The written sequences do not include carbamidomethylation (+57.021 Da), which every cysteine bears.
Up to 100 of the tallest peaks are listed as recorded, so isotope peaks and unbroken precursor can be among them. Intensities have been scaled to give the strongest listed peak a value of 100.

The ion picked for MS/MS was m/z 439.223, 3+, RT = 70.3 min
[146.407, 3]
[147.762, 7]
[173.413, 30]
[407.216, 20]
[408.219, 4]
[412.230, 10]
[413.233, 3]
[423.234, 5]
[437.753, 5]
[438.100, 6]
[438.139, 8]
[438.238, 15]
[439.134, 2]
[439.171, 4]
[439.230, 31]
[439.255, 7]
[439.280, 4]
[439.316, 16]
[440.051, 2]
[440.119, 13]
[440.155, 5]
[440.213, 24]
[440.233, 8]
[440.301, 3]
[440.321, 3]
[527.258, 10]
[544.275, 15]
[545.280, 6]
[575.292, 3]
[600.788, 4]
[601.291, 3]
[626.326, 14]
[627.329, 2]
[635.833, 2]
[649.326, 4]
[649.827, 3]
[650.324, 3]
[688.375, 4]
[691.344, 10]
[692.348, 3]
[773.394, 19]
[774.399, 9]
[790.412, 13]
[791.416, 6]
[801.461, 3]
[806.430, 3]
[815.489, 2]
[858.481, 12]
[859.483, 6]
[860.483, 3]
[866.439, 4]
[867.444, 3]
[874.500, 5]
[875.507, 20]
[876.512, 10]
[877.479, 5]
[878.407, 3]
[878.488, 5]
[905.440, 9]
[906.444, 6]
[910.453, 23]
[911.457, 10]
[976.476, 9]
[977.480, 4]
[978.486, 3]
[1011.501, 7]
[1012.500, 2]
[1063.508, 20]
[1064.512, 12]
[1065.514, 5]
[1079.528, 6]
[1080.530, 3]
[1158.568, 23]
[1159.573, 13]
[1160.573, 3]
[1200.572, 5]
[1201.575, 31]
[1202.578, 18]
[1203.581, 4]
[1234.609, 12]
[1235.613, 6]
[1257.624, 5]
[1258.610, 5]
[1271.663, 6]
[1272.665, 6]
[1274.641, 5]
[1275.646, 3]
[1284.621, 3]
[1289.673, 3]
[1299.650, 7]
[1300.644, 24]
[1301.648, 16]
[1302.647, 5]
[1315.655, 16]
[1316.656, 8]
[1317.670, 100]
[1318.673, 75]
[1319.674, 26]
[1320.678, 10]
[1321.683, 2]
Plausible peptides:
1) VHSADVFHTFR (very strong)
Chemical formula: C60H86N18O16
Calculated mass: 1314.6469 Da
Intensity explained: 39%
Backbone bonds with an ion: 10 of 10
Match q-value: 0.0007
Measured neutral mass: 1314.647 Da
Peaks accounted for: y3 at 423.23, y6 at 806.43, y9 at 1079.53, z3 at 407.22, z4 at 544.28, z5 at 691.34, z6 at 790.41, z7 at 905.44, z8 at 976.48, z9 at 1063.51, z10 at 1200.57, z10^2 at 600.79, c4 at 412.23, c5 at 527.26, c6 at 626.33, c7 at 773.39, c8 at 910.45, c9 at 1011.50, c10 at 1158.57, z4+1 at 545.28, z5+1 at 692.35, z6+1 at 791.42, z7+1 at 906.44, z8+1 at 977.48, z9+1 at 1064.51, z10+1 at 1201.58, precursor at 1315.66, z3 13C at 408.22, c4 13C at 413.23, z10^2 13C at 601.29, c6 13C at 627.33, c7 13C at 774.40, c8 13C at 911.46, z8+1 13C at 978.49, c9 13C at 1012.50, z9+1 13C at 1065.51, y9 13C at 1080.53, c10 13C at 1159.57, c10 13C2 at 1160.57, z10+1 13C at 1202.58, z10+1 13C2 at 1203.58, precursor 13C at 1316.66

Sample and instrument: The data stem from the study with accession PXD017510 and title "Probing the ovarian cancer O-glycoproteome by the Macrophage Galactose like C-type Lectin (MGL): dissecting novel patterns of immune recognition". Source species: Homo sapiens. Recorded for this sample: strain: SKOV-3; material: total cell lysate; genotype: COSMC knockout (SimpleCell); medium: McCoy's 5a with 10% fetal calf serum; health: ovarian cancer; extract: VVA lectin weak affinity chromatography Tn-glycopeptide enrichment. Protease for the digest: trypsin. Instrument and fragmentation method: Orbitrap Fusion, ETD.